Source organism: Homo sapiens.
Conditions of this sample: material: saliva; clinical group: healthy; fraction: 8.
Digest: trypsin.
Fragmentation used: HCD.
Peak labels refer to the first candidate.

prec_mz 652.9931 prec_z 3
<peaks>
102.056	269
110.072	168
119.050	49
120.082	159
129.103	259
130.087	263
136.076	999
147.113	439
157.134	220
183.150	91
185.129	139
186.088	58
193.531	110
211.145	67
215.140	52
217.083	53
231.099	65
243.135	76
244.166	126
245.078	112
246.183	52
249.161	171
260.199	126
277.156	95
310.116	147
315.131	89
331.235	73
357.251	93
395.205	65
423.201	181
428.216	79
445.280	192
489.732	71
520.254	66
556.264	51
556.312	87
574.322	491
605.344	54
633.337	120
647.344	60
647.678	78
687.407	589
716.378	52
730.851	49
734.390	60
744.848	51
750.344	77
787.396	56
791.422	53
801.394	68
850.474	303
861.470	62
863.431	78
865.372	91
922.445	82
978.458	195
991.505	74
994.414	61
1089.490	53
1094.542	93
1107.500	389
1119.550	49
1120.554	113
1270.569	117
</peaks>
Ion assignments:
y1+ +K: 147.113
y2+ +L: 260.199
y3+ +A: 331.235
y4+ +N: 445.280
y5+ +E: 574.322
y6+ +L: 687.407
y7+ +Y: 850.474
y9+ +DE: 1094.542
y16++: 922.445
b4+: 423.201
b5+ +P: 520.254
b6+ +I: 633.337
b7+ +T: 734.390
b8+ +E: 863.431
b9+ +D: 978.458
b9++: 489.732
b10+ +E: 1107.500
b11+ +Y: 1270.569
y1-H2O+: 129.103
y1-NH3+: 130.087
y5-H2O+: 556.312
b7-H2O+: 716.378
b10-H2O+: 1089.490
a4+: 395.205
a6+: 605.344
int(AL-CO): 157.134
int(PI-CO): 183.150
int(AL): 185.129
int(NA): 186.088
int(PI): 211.145
int(IT): 215.140
int(ED-CO): 217.083
int(TE): 231.099
int(LE): 243.135
int(ED): 245.078
int(YL-CO): 249.161
int(YL): 277.156
int(N(+0.98)GH): 310.116
int(ENA): 315.131
int(LENA): 428.216
int(PITED): 556.264
immonium E: 102.056
immonium H: 110.072
immonium Y: 136.076
Leading candidate: LN(+0.98)GHPITEDEYLENALK, 60%; else LDGHPITEDEYLENALK, 40%